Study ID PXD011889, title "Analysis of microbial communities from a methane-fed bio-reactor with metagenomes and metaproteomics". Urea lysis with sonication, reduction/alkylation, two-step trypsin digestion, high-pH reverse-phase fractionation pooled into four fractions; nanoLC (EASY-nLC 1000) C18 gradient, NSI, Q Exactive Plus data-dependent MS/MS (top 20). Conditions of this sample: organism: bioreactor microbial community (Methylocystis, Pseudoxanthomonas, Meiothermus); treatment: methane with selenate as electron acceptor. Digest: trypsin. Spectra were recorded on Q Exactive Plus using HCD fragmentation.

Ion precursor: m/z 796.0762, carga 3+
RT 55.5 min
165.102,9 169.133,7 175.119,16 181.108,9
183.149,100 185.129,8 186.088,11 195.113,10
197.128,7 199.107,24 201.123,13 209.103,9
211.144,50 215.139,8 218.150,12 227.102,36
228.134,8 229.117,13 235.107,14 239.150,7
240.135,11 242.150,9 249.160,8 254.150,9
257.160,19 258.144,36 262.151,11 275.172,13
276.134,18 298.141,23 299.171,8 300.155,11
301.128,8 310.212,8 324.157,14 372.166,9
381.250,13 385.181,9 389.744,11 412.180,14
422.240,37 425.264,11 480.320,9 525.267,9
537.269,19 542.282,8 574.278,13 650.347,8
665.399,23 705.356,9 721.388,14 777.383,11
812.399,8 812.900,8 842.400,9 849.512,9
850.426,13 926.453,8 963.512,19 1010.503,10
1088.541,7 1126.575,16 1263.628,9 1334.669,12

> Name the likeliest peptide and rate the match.
LPPEANLM[Oxidation]AVAHYLEALDFQK 0.98

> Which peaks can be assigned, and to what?
y2 = 275.172; y3 = 422.240; y4 = 537.269; y5 = 650.347; y6 = 721.388; y7 = 850.426; y8 = 963.512; y9 = 1126.575; y10 = 1263.628; y11 = 1334.669; y19++ = 1088.541; b2 = 211.144; y2-H2O = 257.160; y2-NH3 = 258.144; a2 = 183.149; int AVA = 242.150; int PEA = 298.141; int ANL = 299.171; int ALD = 300.155; int PPE = 324.157; int AHY = 372.166; int PEAN = 412.180; int PEANL = 525.267

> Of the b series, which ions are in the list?
b2.